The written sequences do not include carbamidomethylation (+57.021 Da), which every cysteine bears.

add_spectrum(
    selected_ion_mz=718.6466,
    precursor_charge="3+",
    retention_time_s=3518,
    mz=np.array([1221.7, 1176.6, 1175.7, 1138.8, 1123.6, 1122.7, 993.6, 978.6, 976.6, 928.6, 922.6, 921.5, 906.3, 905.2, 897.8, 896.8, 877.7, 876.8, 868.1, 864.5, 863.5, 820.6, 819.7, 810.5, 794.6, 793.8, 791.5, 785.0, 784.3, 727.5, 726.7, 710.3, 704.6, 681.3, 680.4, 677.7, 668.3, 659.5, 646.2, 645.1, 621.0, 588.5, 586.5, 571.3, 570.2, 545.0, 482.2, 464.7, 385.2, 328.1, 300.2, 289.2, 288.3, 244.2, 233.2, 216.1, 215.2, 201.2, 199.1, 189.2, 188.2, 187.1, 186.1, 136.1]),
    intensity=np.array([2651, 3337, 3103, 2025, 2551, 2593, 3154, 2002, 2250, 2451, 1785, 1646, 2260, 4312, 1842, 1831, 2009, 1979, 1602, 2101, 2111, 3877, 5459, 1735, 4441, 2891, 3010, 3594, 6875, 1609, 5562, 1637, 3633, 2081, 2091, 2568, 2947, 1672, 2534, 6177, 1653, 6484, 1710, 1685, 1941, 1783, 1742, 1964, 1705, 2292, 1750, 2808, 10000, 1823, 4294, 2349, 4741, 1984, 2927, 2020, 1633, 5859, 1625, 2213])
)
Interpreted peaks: 288.3 [y_2], 704.6 [y_6], 791.5 [y_7], 928.6 [y_8], 545.0 [y_9++], 1175.7 [y_10], 645.1 [y_11++], 726.7 [y_12++], 784.3 [y_13++], 819.7 [y_14++], 905.2 [y_16++], 199.1 [b_2-H2O], 189.2 [a_2], 385.2 [b_4-H2O or y_3-H2O], 588.5 [y_10++ or b_6], 876.8 [y_15++ or b_16++], 136.1 [imm Y]
Putative peptide: ESEGNADYLSCHSMVADLR
Match probability: 0.99
Runners-up: none in contention
Mods: only the fixed ones; Calculated mass: 2152.9154 Da; Precursor error: +1.2 ppm; Explained intensity: 38%; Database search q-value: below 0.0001; From protein: Uncharacterized protein (TGME49_319510, A0A125YM63); Protein positions: 249-267; Organism: Toxoplasma gondii

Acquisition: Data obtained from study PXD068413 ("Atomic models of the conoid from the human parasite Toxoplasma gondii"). Biological source: Toxoplasma gondii. Protease for the digest: trypsin. Instrument of acquisition: Orbitrap Eclipse. Fragments were measured at unit resolution, so match them within 0.5 m/z.